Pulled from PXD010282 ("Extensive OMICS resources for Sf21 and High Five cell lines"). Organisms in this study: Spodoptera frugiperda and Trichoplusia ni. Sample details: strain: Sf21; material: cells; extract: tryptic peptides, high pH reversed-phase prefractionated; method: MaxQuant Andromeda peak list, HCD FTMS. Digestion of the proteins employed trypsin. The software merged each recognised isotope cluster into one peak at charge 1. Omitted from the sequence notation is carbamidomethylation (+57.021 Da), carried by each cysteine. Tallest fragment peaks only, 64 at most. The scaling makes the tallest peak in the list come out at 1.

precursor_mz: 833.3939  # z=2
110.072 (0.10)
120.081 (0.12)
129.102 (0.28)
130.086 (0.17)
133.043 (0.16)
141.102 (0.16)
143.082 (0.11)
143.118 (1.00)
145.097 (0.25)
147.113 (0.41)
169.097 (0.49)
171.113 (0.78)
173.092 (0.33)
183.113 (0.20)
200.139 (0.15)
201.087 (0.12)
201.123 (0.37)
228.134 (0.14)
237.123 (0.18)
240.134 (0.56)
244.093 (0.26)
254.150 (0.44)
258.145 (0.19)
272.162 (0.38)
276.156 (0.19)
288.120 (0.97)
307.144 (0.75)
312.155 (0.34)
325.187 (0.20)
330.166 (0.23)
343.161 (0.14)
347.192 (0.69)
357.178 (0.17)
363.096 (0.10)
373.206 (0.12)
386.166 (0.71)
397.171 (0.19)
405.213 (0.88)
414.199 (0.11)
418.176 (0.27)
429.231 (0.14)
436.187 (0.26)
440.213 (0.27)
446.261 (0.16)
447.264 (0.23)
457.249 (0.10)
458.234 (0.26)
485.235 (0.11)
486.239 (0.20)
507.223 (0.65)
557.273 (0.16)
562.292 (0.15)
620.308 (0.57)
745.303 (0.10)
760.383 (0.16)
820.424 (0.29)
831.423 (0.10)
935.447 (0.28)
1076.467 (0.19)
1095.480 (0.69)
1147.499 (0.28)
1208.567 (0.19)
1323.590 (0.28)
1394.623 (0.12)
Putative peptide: AVTADICDSILAECK
Reliability: very high, 99%
PTMs: only the fixed ones
Formula: C68H116N18O26S2
Calculated mass: 1664.7750 Da
Intensity explained: 57%
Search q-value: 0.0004
Precursor neutral mass: 1664.773 Da
Residues the ladder does not order: A1-V2, S9-I10
Peaks accounted for: 129.102 y1-H2O, 130.086 y1-NH3, 133.043 immonium C(cam), 143.118 a2, 145.097 int TA-CO, 147.113 y1, 171.113 b2, 173.092 int TA, 183.113 int VT-H2O, 201.087 int AE, 201.123 int VT, 254.150 b3-H2O, 272.162 b3, 288.120 int TAD, 307.144 y2, 325.187 b4-H2O, 363.096 int CDS, 418.176 y3-H2O, 429.231 int DSIL, 436.187 y3, 440.213 b5-H2O, 507.223 y4, 620.308 y5, 820.424 y7, 935.447 y8, 1095.480 y9, 1208.567 y10, 1323.590 y11, 1394.623 y12